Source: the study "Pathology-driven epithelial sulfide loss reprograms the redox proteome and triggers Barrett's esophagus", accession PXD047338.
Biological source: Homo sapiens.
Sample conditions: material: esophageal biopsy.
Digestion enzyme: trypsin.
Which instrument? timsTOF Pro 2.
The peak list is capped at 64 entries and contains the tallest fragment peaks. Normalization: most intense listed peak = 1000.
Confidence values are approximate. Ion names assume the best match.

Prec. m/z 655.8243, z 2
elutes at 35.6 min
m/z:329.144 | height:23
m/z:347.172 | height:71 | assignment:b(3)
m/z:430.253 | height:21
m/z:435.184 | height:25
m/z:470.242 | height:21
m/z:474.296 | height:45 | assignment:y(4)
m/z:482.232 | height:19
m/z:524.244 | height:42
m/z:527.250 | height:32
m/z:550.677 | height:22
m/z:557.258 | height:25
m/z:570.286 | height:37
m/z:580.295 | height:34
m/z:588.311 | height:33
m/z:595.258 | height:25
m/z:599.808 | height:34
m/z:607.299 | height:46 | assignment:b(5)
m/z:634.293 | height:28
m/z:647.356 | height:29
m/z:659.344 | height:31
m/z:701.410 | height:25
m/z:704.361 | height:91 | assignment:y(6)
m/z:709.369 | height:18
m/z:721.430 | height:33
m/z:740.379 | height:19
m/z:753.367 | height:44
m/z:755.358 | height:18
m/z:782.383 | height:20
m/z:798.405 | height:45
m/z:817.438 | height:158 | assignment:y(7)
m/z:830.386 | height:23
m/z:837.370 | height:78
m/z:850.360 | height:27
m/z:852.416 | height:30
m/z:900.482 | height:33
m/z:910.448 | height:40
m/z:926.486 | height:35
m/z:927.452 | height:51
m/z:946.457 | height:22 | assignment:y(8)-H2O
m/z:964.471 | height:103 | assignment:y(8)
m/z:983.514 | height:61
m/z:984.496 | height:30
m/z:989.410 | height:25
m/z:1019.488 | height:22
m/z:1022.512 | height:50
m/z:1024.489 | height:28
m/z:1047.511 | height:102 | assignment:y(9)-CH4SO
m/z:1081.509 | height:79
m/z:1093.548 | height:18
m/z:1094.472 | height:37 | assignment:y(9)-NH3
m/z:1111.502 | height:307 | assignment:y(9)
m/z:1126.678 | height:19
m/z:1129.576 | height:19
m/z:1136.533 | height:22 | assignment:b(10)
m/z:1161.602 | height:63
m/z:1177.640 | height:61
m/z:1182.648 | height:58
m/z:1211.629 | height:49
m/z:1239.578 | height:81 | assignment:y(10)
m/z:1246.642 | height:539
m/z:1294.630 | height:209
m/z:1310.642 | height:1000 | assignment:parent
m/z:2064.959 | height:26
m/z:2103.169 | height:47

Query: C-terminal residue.
Arginine (R).

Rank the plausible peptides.
AKM(+15.99)M(+15.99)LDDIVSR
Conf.: 99%

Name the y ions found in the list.
y4, y6, y7, y8, y9 and y10.

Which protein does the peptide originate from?
Far upstream element-binding protein 2 (KHSRP, Q92945), residues 204 to 214.

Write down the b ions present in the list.
b3, b5 and b10.